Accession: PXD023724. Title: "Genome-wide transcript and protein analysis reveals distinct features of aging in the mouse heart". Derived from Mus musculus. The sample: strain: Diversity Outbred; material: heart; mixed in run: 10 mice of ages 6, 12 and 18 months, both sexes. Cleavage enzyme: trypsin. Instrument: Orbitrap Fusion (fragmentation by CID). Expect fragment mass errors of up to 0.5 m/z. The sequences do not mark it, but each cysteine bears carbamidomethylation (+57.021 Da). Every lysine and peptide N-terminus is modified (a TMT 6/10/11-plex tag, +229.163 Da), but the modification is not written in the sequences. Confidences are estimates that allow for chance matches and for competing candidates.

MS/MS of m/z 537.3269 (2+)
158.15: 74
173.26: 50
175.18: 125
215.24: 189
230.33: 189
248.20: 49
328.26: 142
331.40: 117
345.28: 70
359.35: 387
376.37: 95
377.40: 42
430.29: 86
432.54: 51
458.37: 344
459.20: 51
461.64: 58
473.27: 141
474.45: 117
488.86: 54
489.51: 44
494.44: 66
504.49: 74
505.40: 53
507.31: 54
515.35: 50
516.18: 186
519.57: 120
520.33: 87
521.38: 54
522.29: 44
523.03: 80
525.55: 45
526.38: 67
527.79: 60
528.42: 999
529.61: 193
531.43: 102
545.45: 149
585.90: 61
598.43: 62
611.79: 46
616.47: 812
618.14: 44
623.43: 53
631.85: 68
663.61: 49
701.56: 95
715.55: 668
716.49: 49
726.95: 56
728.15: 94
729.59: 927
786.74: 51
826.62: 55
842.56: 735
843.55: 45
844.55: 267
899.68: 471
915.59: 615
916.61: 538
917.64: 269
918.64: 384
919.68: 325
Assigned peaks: y1-NH3 at 158.15; y1 at 175.18; y2-NH3 at 215.24; y3-NH3 at 328.26; a2 at 430.29; b2 at 458.37; b2 iso1 at 459.20; precursor-H2O^2 at 528.42; y5 at 545.45; y6-H2O at 598.43; y6 at 616.47; a5 at 701.56; y7 at 729.59; b6 at 842.56; b6 iso1 at 843.55; b7 at 899.68
Candidate sequences:
#1 DIALSIGR - 99%
Molecular formula: C44[13C]4H85N12[15N]O14 | Calculated monoisotopic mass: 1072.6443 Da | Precursor error: -4.7 ppm | Matched intensity: 45% | Bond coverage: 5 of 7 | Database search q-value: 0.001 | Source protein: Transmembrane and coiled-coil domain-containing protein 5B (Tmco5b, Q80X59) | Protein positions: 66-73 | Species: Mus musculus | Measured neutral mass: 1072.639 Da | Residues whose order the peaks leave open: L4-I6